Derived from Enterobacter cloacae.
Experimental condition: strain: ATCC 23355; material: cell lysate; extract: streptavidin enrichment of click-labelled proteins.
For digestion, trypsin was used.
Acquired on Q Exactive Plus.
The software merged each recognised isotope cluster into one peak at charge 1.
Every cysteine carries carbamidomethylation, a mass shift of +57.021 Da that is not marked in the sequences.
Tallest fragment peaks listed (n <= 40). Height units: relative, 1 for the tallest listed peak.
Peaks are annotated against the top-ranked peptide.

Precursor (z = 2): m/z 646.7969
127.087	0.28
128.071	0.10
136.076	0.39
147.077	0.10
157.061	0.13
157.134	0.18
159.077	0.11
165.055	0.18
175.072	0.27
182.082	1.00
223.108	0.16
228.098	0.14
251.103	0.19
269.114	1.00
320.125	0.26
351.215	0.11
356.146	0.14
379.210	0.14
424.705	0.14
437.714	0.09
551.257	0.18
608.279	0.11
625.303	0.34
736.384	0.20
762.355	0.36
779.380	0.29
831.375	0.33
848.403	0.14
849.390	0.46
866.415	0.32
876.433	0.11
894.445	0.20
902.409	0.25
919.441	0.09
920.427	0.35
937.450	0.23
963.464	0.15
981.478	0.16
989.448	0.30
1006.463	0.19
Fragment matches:
- immonium Y, 136.076
- SS-CO internal, 147.077
- SS-H2O internal, 157.061
- a2, 157.134
- SA internal, 159.077
- SS internal, 175.072
- y1, 182.082
- y2-H2O, 251.103
- y2, 269.114
- a4, 351.215
- y3, 356.146
- b4, 379.210
- b9-H2O^2, 424.705
- b6, 551.257
- b7, 608.279
- b8-NH3, 762.355
- b8, 779.380
- b9-H2O, 848.403
- b9-NH3, 849.390
- b9, 866.415
- b10-H2O, 919.441
- b10-NH3, 920.427
- b10, 937.450
- b11-H2O, 1006.463
ID: ALGHGDGK(carb)SASSY (high)
Formula: C53H81N17O21
Monoisotopic mass: 1291.5793 Da
Precursor error: -0.0 ppm
Matched intensity: 67%
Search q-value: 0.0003
Order not shown by the fragments: A1-H4, G5-D6